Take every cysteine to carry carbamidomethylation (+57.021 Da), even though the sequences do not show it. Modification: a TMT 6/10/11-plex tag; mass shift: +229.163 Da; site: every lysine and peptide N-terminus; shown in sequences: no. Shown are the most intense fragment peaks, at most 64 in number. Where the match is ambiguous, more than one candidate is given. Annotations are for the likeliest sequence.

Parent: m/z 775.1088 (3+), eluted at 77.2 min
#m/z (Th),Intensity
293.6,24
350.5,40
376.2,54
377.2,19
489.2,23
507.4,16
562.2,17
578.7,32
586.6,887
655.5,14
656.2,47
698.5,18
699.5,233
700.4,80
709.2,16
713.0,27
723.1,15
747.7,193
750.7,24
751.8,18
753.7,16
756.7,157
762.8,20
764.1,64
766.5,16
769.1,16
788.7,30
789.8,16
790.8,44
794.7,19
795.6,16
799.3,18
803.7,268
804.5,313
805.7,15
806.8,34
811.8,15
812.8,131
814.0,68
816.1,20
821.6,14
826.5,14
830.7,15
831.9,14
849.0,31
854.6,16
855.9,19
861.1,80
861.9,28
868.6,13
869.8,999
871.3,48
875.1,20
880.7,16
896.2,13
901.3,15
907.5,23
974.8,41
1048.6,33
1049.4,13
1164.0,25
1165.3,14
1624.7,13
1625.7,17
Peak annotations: 350.5 (y4²⁺), 586.6 (y3), 656.2 (b9²⁺), 699.5 (y4), 700.4 (y4+i), 713.0 (b10²⁺), 747.7 (b11-H2O²⁺), 756.7 (b11²⁺), 788.7 (b5), 789.8 (b5+i), 803.7 (b12-H2O²⁺), 812.8 (y5), 814.0 (y5+i), 869.8 (b13²⁺), 907.5 (a6), 1048.6 (b7), 1049.4 (b7+i)
Top hit: QEGPFFLDFNSIIPIK, 99%
PTMs: only the fixed ones | Theoretical neutral mass: 2322.3030 Da | Precursor error: +0.7 ppm | Share of listed intensity explained: 70% | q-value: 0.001 | Protein: Calpain-7 (CAPN7, Q9Y6W3) | Position in protein: 793-808 | Neutral mass: 2322.305 Da | Order not fixed by the main ion series: Q1-F5, F6-L7, D8-F9, P14-K16

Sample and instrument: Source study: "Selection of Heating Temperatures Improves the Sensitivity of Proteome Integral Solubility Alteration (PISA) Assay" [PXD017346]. This sample is of Homo sapiens origin. Conditions of this sample: material: cell line lysate. The peptides result from digestion with trypsin. Setup: Orbitrap Fusion, CID. MS2 resolution: low (0.5 m/z tolerance).